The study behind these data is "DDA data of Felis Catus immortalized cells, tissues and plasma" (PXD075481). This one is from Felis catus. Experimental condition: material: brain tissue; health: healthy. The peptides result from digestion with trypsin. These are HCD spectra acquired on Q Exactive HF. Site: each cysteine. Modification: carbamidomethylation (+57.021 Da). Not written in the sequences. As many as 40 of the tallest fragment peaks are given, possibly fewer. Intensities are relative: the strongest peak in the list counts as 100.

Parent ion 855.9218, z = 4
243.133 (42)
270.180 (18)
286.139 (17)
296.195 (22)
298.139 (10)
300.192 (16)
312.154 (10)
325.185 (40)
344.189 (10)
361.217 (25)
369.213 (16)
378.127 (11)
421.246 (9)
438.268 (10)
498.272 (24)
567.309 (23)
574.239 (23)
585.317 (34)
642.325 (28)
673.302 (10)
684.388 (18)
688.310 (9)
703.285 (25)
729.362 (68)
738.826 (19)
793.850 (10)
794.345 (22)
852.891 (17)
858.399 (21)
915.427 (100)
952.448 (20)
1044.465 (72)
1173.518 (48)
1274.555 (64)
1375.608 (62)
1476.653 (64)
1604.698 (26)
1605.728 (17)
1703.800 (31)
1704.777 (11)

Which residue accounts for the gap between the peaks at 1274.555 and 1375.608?
Measured gap 101.053 versus residue mass 101.048: a match to threonine (T).

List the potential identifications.
GVIESVVTIEDDFITVVQTTTEEGESGSHSVR [very high]

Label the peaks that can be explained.
243.133 → internal IE
270.180 → b3
300.192 → internal VVT
344.189 → y3-NH3
361.217 → y3
378.127 → internal DDF
498.272 → y4
567.309 → b6-H2O
585.317 → b6
642.325 → y6
684.388 → b7
688.310 → y13++
729.362 → y7
738.826 → y14++
793.850 → y15-H2O++
794.345 → y15-NH3++
858.399 → y8
915.427 → y9
952.448 → y18++
1044.465 → y10
1173.518 → y11
1274.555 → y12
1375.608 → y13
1476.653 → y14
1604.698 → y15
1703.800 → y16